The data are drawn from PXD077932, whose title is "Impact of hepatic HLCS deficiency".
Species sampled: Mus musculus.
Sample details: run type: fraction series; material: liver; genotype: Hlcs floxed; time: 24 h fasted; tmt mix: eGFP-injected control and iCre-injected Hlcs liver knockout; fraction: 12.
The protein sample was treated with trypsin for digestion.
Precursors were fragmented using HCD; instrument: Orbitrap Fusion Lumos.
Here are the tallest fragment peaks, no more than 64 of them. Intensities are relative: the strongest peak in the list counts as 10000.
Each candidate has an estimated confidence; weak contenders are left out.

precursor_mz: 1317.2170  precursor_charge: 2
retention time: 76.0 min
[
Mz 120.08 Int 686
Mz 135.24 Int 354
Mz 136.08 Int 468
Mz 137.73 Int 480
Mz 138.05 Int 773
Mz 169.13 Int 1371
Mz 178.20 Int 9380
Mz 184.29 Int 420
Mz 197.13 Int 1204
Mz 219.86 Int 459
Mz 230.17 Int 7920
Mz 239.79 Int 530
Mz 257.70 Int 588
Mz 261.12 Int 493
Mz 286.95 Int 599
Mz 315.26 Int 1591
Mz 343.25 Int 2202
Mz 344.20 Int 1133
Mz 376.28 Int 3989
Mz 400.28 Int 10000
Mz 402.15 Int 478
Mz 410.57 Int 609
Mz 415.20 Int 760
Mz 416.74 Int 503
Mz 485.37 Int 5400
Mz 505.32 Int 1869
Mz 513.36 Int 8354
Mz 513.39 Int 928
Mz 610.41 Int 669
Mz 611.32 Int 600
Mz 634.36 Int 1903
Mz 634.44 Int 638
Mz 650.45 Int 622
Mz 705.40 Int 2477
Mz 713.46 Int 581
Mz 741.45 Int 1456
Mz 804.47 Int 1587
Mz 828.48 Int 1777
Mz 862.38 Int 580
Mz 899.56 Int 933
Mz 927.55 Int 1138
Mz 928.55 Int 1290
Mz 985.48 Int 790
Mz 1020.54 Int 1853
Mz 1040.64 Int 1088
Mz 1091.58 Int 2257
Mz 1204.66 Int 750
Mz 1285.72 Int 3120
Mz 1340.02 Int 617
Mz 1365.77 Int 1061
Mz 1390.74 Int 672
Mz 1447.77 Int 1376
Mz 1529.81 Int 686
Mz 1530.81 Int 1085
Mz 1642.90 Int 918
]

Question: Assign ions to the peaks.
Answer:
376.28  y1
505.32  y2
634.36  y3
705.40  y4
804.47  y5
1020.54  y7
1091.58  y8
1204.66  y9
343.25  b1
400.28  b2
513.36  b3
610.41  b4
741.45  b5
828.48  b6
927.55  b7
1040.64  b8
1529.81  y13-64
1365.77  b12-64
315.26  a1
485.37  a3
713.46  a5
899.56  a7
415.20  internal-PMSV
230.17  whole tag
928.55  b7 isotope
1530.81  y13-64 isotope

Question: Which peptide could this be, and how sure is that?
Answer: [+229.1629]-LGIPMSVLM[+15.9949]GANIASEVAEEK[+229.1629]
Posterior probability: 99%
Could also be: n/a

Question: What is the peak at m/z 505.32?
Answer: The peak at m/z 505.32 is assigned to y2, which represents the last 2 residues (EK), charge 1+.

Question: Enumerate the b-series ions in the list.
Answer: b1, b2, b3, b4, b5, b6, b7 and b8.

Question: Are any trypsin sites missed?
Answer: None were missed.

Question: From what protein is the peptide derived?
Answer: Glycerol-3-phosphate dehydrogenase [NAD(+)], cytoplasmic (Gpd1, P13707), residues 140 to 160.